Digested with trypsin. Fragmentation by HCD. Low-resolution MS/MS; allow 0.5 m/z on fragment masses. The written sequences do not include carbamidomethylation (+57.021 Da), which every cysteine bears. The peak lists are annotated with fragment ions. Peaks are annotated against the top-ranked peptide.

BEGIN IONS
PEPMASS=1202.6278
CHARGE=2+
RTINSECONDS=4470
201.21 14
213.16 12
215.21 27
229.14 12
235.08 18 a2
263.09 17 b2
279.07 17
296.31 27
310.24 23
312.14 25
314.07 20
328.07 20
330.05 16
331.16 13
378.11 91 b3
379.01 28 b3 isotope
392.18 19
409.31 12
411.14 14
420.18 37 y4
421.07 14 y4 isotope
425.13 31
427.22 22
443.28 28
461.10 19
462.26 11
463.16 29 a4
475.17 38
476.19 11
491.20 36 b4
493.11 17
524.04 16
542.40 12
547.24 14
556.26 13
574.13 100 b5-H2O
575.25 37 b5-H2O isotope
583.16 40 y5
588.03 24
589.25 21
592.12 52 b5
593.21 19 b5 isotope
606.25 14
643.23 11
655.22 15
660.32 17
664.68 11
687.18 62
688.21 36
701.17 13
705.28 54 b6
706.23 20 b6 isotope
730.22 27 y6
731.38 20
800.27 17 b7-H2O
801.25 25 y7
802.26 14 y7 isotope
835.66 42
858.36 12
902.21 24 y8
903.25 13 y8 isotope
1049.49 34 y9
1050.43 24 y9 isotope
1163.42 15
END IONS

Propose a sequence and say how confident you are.
1. VYDITIIGGGPVGLFTAFYGGMR 99%